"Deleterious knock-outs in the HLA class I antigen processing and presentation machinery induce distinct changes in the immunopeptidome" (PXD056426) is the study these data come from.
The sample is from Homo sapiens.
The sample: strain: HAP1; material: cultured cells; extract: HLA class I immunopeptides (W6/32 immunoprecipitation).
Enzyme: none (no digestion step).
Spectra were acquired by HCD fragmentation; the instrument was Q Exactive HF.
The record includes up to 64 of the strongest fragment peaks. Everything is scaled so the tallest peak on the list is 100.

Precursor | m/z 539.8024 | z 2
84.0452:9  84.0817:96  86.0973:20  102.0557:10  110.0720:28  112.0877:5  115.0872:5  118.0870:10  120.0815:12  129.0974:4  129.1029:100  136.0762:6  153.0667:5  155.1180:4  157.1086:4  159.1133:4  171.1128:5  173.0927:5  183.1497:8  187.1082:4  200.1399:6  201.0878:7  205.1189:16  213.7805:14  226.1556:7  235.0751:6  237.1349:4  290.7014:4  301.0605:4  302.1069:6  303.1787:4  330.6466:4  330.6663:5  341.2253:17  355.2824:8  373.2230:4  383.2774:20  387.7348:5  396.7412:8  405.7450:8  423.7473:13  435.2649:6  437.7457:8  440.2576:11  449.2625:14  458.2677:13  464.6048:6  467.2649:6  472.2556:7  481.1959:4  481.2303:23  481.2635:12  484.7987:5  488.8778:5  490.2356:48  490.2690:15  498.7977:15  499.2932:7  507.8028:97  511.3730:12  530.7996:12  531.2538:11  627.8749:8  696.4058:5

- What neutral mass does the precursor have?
  1077.590 Da, i.e. (m/z − 1.00728) × 2.

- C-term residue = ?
  Valine [V].

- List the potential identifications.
  RLIKSM(ox)ESV
Assignment confidence: 99%

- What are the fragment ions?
  118.09: y1+; 205.12: y2+; 481.20: y4+; 383.28: b3+; 511.37: b4+; 373.22: b6++; 437.75: b7++; 481.26: b8++; 187.11: y2-H2O+; 290.70: b5-H2O++; 472.26: b8-H2O++; 355.28: a3+; 507.80: precursor-CH4SO++; 530.80: precursor-H2O++; 84.05: imm. E-H2O; 84.08: imm. K-NH3; 86.10: imm. L/I; 102.06: imm. E; 112.09: imm. R-NH3